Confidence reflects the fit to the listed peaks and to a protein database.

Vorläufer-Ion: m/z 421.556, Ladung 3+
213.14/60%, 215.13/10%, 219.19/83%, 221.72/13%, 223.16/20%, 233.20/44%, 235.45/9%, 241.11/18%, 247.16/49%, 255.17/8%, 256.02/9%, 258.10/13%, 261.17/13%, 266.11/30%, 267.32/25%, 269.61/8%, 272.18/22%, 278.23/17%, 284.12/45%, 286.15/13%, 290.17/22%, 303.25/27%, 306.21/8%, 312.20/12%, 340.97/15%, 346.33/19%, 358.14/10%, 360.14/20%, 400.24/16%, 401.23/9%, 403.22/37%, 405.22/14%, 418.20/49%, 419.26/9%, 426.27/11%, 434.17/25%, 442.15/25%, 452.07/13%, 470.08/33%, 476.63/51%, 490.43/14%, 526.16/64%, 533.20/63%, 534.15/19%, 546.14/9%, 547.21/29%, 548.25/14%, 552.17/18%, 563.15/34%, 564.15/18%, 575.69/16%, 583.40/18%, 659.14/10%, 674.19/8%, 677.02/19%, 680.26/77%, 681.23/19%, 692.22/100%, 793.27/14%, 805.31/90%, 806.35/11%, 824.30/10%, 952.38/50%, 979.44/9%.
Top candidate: PSVWIFDDRK, 0.99
Chemical formula: C59H87N15O16
Matched intensity: 29%
Bonds covered: 6 of 9
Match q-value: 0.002
Species: Bacillus subtilis
Observed mass: 1261.646 Da
Cleavage: one end was not made by the enzyme
Order taken from the database: P1-V3, R9-K10
Ions assigned: a3 (256.02); b3-18 (266.11); b3 (284.12); y2-17 (286.15); y2 (303.25); y5^2 (340.97); y3 (418.20); y3 isotope (419.26); a4 (442.15); b4 (470.08); y7^2 (490.43); y4 (533.20); y4 isotope (534.15); y9^2 or b5 (583.40); y5 (680.26); y5 isotope (681.23); y6 (793.27); y7 (979.44)

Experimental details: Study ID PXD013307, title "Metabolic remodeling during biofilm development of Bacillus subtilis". The sample was prepared from Bacillus subtilis subsp. subtilis NCIB 3610 = ATCC 6051 = DSM 10. Recorded for this sample: strain: NCIB 3610; material: pellicle biofilm cells; time: 32 h. The peptides come from proteins digested with trypsin. Fragmentation by HCD. Fragment m/z values are accurate only to about 0.5.